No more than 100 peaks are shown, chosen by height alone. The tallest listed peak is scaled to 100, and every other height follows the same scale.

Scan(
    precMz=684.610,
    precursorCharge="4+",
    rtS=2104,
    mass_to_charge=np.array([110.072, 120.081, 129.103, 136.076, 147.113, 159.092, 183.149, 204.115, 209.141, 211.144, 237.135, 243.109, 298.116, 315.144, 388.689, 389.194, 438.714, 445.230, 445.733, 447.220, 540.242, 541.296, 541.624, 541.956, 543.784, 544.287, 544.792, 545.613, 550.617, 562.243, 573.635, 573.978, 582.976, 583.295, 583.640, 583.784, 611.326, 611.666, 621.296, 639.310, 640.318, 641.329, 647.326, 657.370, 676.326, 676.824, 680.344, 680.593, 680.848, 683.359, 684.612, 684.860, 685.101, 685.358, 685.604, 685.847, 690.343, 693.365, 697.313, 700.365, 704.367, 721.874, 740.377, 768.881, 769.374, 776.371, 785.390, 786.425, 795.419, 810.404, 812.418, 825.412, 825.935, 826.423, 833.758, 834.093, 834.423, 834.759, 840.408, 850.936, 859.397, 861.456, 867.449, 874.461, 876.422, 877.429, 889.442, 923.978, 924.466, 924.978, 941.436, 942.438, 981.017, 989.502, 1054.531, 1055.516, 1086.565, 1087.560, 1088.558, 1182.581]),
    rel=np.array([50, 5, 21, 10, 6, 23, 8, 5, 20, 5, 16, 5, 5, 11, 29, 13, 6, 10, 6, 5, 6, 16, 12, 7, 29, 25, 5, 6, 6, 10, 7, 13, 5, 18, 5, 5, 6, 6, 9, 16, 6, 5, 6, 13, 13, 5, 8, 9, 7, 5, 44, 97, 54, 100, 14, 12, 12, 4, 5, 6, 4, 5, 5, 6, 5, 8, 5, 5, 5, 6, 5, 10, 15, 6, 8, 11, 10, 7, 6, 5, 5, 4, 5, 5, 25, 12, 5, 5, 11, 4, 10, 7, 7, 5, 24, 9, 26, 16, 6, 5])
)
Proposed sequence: HVDSTVHLFEKWGLPIWKDENGK, 99%
PTMs: none | Chemical formula: C127H187N33O35 | Backbone bonds with an ion: 17 of 22 | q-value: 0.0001 | Observed mass: 2734.411 Da | Order taken from the database: H1-V2, S4-T5, F9-E10, E20-G22
Interpreted peaks: 110.072 [H immonium], 120.081 [F immonium], 129.103 [y1-H2O], 147.113 [y1], 159.092 [W immonium], 183.149 [internal LP-CO], 209.141 [a2], 211.144 [internal LP], 237.135 [b2], 388.689 [b7²⁺], 389.194 [b7²⁺ 13C], 438.714 [y7²⁺], 445.230 [b8²⁺], 445.733 [b8²⁺ 13C], 447.220 [y4], 540.242 [b5], 543.784 [y9²⁺], 544.287 [y9²⁺ 13C], 544.792 [y9²⁺ 13C2], 550.617 [b14³⁺], 562.243 [y5], 582.976 [b15³⁺], 583.295 [b10²⁺], 621.296 [b6-H2O], 639.310 [b6], 640.318 [b6 13C], 647.326 [b11²⁺], 680.344 [precursor-NH3⁴⁺], 680.593 [precursor-NH3⁴⁺ 13C], 680.848 [precursor-NH3⁴⁺ 13C2], 690.343 [y6], 721.874 [y12²⁺], 740.377 [b12²⁺], 768.881 [b13²⁺], 776.371 [b7], 795.419 [y20³⁺], 825.412 [b14²⁺], 833.758 [y21³⁺], 834.093 [y21³⁺ 13C], 834.423 [y21³⁺ 13C2], 834.759 [y21³⁺ 13C3], 859.397 [y7-NH3], 861.456 [a8], 876.422 [y7], 877.429 [y7 13C], 889.442 [b8], 923.978 [y15²⁺], 989.502 [y8], 1086.565 [y9], 1087.560 [y9 13C], 1088.558 [y9 13C2]

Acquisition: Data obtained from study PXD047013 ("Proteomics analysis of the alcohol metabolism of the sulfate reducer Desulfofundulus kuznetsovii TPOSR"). Organism(s): Desulfofundulus sp. TPOSR. The study asks which enzymes a newly isolated thermophilic sulfate reducer uses to oxidise methanol, since its methyl transferase operon is incomplete. Cells were grown with sulfate and methanol, ethanol or lactate as electron donor, in medium with or without cobalt and vitamin B12, and whole-cell proteomes were compared by label-free quantification. The sample: strain: TPOSR (DSM 110707); genome: GCF_011393055.1; material: cells; treatment: lactate (20 mM) as electron donor; time: mid-exponential phase. The sample was digested using trypsin. Mass spectrometer: Orbitrap Exploris 480. Fragmentation method: HCD.